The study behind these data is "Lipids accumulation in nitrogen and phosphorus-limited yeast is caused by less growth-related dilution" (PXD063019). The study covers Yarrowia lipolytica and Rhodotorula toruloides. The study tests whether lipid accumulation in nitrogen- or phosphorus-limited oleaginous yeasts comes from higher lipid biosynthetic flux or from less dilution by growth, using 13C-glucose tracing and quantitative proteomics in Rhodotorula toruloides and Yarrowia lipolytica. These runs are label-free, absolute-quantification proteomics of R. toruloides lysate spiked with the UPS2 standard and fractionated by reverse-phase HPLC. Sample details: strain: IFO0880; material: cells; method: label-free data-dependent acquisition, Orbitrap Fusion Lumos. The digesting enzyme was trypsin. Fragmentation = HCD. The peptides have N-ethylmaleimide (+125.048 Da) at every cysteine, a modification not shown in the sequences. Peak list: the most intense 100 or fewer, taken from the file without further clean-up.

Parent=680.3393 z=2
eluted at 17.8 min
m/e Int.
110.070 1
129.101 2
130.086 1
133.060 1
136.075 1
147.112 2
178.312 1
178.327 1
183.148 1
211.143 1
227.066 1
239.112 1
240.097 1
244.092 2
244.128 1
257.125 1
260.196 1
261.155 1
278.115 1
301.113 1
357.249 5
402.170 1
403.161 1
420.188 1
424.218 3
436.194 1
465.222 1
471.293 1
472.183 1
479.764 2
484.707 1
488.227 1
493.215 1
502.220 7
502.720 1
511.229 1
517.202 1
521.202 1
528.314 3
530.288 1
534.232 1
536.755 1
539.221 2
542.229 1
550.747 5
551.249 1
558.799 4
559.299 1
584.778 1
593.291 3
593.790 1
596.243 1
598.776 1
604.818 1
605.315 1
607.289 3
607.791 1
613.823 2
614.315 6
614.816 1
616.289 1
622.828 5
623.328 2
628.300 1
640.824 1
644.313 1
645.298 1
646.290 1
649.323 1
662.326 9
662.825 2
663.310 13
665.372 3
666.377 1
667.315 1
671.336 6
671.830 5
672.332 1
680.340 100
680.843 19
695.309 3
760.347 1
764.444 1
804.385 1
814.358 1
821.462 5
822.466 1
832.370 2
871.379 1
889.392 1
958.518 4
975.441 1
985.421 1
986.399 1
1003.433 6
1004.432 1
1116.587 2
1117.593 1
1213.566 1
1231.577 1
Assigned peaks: imm. H at 110.070, y1-H2O at 129.101, y1-NH3 at 130.086, y1 at 147.112, PL-CO internal at 183.148, PL internal at 211.143, b2-NH3 at 227.066, TH internal at 239.112, b2 at 244.092, y2 at 260.196, b3 at 301.113, y3 at 357.249, b9-H2O 2+ at 436.194, y4 at 471.293, y9 2+ at 479.764, b10-H2O 2+ at 493.215, b10 2+ at 502.220, b10 2+ M+1 at 502.720, a5 at 511.229, y5 at 528.314, y10 2+ at 530.288, b5 at 539.221, b11-NH3 2+ at 542.229, b11 2+ at 550.747, b11 2+ M+1 at 551.249, y11 2+ at 558.799, y11 2+ M+1 at 559.299, b6 at 596.243, b12-NH3 2+ at 598.776, b12 2+ at 607.289, b12 2+ M+1 at 607.791, y12-H2O 2+ at 613.823, y12-NH3 2+ at 614.315, y12-NH3 2+ M+1 at 614.816, y12 2+ at 622.828, y12 2+ M+1 at 623.328, y6 at 665.372, y6 M+1 at 666.377, a7 at 667.315, p-H2O 2+ at 671.336, p-NH3 2+ at 671.830, p-NH3 2+ M+1 at 672.332, p 2+ at 680.340, p 2+ M+1 at 680.843, b7 at 695.309, y7 at 764.444, b8-H2O at 814.358, y8 at 821.462, y8 M+1 at 822.466, b8 at 832.370, b9-H2O at 871.379, b9 at 889.392, y9 at 958.518, a10 at 975.441, b10-H2O at 985.421, b10-NH3 at 986.399, b10 at 1003.433, b10 M+1 at 1004.432, y11 at 1116.587, y11 M+1 at 1117.593, b12 at 1213.566
Rank 1: DQGTHGVHGNPLK
P(correct): 0.99
Mods: none
Molecular formula: C57H90N20O19
Calculated mass: 1358.6691 Da
Share of listed intensity explained: 82%
Residues the ladder does not order: none